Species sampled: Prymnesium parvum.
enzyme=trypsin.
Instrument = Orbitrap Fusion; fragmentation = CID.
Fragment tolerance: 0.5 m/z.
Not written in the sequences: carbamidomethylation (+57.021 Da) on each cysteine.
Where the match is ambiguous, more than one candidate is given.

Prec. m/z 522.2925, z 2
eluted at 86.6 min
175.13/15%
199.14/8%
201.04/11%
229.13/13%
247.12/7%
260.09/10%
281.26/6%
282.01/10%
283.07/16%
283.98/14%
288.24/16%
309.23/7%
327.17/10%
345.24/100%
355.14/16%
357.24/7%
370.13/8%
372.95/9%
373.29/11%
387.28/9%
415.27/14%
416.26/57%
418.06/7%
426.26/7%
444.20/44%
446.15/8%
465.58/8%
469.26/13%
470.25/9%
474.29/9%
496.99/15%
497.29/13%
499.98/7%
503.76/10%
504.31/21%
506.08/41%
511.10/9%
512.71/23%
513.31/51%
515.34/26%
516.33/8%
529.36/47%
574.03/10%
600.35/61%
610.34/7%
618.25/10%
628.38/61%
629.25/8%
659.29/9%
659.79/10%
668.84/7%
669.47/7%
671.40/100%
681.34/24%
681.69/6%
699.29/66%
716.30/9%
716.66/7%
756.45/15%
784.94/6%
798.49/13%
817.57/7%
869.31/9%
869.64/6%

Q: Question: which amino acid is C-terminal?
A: R (arginine).

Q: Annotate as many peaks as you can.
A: 175.13 (y1 +R); 288.24 (y2 +L); 345.24 (y3 +G); 416.26 (y4 +A); 529.36 (y5 +L); 600.35 (y6 +A); 671.40 (y7 +A); 260.09 (b3 +DGS); 373.29 (b4 +I); 444.20 (b5 +A); 515.34 (b6 +A); 628.38 (b7 +L); 699.29 (b8 +A); 756.45 (b9 +G); 869.64 (b10 +L); 355.14 (b4-H2O); 426.26 (b5-H2O); 497.29 (b6-H2O); 610.34 (b7-H2O); 681.34 (b8-H2O); 513.31 (p-H2O++); 516.33 (b6 13C); 629.25 (b7 13C)

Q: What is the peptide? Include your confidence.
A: DGSIAALAGLR, high, 99%